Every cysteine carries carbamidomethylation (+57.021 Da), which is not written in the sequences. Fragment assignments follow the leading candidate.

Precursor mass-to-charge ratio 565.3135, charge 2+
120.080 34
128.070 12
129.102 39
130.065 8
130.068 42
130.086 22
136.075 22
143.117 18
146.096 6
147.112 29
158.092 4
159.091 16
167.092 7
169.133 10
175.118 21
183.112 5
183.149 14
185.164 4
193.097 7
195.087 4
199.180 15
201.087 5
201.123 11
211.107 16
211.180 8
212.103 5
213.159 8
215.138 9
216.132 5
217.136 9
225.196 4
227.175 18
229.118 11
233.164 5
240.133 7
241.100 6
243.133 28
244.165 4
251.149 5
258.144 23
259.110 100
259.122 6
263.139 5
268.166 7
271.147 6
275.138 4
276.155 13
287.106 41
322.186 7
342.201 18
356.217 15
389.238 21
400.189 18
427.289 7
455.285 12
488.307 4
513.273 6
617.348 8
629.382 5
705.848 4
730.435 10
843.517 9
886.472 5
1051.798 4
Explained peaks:
y1 147.112
y2 276.155
y3 389.238
y4 488.307
y5 617.348
y6 730.435
y7 843.517
b2 287.106
b3 400.189
b4 513.273
y1-H2O 129.102
y1-NH3 130.086
y2-H2O 258.144
a1 128.070
a2 259.110
int. IEV 342.201
int. LIE 356.217
int. LIEV 455.285
Call: [Delta:H(2)C(2)]-EMLIEVIEK - 90%
Backbone bonds with an ion: 7 of 8
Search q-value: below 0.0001
Protein match: AP-3 complex subunit beta-1 (AP3B1, O00203)
Position in protein: 186-194
Protein's organism: Homo sapiens

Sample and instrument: Material from Homo sapiens was analysed. The sample: strain: OCI-AML5; material: cells. Digestion of the proteins employed trypsin. Peptides were fragmented with HCD and the spectra were recorded on Q Exactive HF.